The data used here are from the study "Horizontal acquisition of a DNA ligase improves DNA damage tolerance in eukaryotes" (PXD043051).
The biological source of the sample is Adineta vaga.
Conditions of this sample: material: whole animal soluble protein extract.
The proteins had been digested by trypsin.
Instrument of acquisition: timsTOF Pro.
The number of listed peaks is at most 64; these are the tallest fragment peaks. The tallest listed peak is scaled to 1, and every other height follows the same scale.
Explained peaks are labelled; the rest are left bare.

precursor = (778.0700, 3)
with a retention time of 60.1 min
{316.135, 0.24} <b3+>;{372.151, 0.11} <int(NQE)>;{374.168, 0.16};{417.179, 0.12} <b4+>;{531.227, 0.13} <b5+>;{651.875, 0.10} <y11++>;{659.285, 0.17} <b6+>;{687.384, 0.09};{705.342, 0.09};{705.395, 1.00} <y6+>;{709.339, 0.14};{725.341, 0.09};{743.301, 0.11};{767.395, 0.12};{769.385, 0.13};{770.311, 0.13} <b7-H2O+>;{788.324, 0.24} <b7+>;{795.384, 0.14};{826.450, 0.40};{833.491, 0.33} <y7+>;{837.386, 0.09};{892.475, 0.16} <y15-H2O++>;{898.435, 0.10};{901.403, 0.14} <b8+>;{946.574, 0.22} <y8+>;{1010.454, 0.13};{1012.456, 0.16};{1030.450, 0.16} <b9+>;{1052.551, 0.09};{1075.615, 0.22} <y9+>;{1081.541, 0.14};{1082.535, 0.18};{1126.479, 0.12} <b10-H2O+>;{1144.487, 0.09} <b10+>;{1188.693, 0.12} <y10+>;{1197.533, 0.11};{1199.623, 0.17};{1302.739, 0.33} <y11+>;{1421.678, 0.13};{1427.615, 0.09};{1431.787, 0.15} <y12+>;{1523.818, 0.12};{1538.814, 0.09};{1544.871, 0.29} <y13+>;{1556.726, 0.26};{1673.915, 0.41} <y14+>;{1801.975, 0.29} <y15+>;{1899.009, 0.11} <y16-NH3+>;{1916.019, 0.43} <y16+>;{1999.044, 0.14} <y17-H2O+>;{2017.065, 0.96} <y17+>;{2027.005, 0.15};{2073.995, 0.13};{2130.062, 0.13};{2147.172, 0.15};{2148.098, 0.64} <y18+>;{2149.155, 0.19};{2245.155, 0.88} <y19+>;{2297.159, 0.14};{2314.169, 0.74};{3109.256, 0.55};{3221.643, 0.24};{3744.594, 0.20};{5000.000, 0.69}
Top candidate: SPMTNQELENLELKPNYAIK
Reliability: 0.99
Competing matches: -
Modifications: none
Formula: C102H166N26O34S
Precursor error: +4.3 ppm
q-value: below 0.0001